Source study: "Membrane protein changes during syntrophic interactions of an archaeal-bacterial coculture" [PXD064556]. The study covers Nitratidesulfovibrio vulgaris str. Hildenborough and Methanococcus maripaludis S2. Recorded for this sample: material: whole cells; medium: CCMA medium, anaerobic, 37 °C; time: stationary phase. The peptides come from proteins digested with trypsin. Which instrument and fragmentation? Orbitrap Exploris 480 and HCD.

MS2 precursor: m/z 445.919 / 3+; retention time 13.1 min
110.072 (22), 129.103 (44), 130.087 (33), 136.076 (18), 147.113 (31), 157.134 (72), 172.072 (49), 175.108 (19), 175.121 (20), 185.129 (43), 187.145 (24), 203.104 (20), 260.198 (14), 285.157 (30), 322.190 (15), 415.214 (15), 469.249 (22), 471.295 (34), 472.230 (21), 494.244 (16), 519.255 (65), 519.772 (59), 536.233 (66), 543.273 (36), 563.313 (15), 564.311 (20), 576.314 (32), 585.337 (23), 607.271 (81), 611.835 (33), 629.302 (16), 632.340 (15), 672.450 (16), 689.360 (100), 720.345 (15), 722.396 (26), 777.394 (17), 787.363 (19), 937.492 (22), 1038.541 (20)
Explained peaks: y1 = 147.113; y2 = 260.198; y4 = 471.295; y5 = 585.337; y6 = 722.396; y8 = 937.492; y8^2 = 469.249; y9 = 1038.541; y9^2 = 519.772; y10^2 = 576.314; y11^2 = 611.835; b2 = 185.129; y1-18 = 129.103; y1-17 = 130.087; a2 = 157.134; imm. H = 110.072
Sequence: LAITSQHNPNLK - 99%
Mods: none | Formula: C58H98N18O18 | Calculated mass: 1334.7306 Da | Explained intensity: 42% | Observed mass: 1334.735 Da